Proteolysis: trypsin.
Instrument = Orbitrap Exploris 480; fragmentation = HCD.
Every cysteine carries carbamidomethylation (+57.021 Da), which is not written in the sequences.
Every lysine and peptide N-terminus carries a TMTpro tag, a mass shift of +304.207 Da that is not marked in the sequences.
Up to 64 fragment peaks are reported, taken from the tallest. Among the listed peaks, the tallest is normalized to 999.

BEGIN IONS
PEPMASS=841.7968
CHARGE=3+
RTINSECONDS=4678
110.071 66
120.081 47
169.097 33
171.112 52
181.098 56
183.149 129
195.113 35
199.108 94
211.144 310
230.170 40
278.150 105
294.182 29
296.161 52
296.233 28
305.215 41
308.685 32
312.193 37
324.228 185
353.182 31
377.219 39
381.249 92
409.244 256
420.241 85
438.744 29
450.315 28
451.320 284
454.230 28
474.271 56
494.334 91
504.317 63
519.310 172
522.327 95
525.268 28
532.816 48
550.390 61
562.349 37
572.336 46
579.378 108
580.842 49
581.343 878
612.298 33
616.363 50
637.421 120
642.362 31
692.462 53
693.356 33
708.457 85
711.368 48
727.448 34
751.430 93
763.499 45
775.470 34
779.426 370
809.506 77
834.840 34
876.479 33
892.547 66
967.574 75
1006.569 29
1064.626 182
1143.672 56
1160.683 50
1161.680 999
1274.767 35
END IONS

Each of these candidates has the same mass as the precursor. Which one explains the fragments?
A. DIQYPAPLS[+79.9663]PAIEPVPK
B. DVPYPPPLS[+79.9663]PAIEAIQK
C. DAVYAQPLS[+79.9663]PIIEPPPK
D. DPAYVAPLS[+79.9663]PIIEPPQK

Answer B: DVPYPPPLS[+79.9663]PAIEAIQK. Matching b and y ions: 3 for A, 10 for B, 2 for C and 3 for D.

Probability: 99%
Marked peaks: 305.215 intact tag; 420.241 b1; 451.320 y1; 519.310 b2; 562.349 y2-NH3; 579.378 y2; 616.363 b3; 692.462 y3; 751.430 a4; 763.499 y4; 775.470 y12-H3PO4²⁺; 779.426 b4; 876.479 b5; 892.547 y5